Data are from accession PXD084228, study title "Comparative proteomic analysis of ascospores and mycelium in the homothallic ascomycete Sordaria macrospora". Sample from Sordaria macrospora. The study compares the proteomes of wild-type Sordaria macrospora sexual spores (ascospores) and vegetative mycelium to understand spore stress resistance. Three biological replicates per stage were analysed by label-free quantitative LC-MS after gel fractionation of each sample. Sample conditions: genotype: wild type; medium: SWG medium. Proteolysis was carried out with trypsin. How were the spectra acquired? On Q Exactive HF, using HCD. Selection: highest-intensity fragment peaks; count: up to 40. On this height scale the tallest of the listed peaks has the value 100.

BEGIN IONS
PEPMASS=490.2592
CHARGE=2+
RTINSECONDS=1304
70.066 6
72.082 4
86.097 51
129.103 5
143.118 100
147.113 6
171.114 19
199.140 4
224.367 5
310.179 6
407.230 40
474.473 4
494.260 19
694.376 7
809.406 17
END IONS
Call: GLDTVSPYK
Posterior probability: 99%
PTMs: none | Error: +1.7 ppm | Backbone bonds with an ion: 6 of 8 | Protein match: Protein disulfide-isomerase (SMACR_00384, A0A8S8ZR77) | Residues: 102-110 | Precursor neutral mass: 978.504 Da | Order not shown by the fragments: G1-L2, T4-V5
Explained peaks: [(147.113, "y1"), (310.179, "y2"), (407.230, "y3"), (494.260, "y4"), (694.376, "y6"), (809.406, "y7"), (171.114, "b2"), (129.103, "y1-H2O"), (143.118, "a2"), (70.066, "Imm-P"), (72.082, "Imm-V"), (86.097, "Imm-L/I")]